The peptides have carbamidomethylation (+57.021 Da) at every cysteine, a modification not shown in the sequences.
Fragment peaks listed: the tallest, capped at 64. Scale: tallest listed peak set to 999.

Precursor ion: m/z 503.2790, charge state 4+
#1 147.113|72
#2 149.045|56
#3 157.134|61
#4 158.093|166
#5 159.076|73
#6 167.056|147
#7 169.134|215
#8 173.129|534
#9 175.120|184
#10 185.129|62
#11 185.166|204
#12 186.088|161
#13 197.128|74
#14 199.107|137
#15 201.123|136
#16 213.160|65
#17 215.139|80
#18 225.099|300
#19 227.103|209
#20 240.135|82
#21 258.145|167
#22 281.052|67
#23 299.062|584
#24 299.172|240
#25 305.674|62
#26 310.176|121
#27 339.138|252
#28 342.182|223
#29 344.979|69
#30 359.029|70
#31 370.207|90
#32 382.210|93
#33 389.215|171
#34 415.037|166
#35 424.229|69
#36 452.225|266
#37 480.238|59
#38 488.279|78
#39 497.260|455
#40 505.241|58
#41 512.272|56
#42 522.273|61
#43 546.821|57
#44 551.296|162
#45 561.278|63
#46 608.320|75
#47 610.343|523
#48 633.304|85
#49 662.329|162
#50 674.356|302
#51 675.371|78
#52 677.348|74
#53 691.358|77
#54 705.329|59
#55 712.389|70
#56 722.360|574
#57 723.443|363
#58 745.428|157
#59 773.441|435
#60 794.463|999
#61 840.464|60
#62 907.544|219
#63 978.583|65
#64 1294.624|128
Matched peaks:
- y1 +R, 175.120
- y4 +NHA, 497.260
- y5 +I, 610.343
- y5++, 305.674
- y7 +AL, 794.463
- y8 +L, 907.544
- y9 +A, 978.583
- y10++ +N, 546.821
- b2 +SH, 225.099
- b3 +N, 339.138
- b4 +I, 452.225
- b5 +V, 551.296
- b6 +G, 608.320
- b7 +N, 722.360
- y1-NH3, 158.093
- y4-NH3, 480.238
- b7-NH3, 705.329
- a4, 424.229
- AL-CO internal, 157.134
- PV-CO internal, 169.134
- AL internal, 185.129
- IV-CO internal, 185.166
- NA internal, 186.088
- PV internal, 197.128
- IV internal, 213.160
- NAL internal, 299.172
- NALA internal, 370.207
- PVNA internal, 382.210
Call: SHNIVGNPVNALALINHAR, probability 99%
Modified residues: none; Calculated monoisotopic mass: 2009.0919 Da; Mass error: -2.5 ppm; Share of listed intensity explained: 51%; Measured neutral mass: 2009.087 Da

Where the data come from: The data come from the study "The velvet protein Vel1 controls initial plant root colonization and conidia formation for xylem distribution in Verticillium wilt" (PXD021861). The sample was sourced from Verticillium dahliae JR2. The sample: strain: JR2; material: mycelium; medium: potato dextrose medium; time: 72 h growth; extract: GFP-Trap affinity pull-down. The digest was prepared with trypsin. Instrument for these spectra: Q Exactive HF. The peak lists were processed by MaxQuant, which moves fragments of known charge to their 1+ m/z.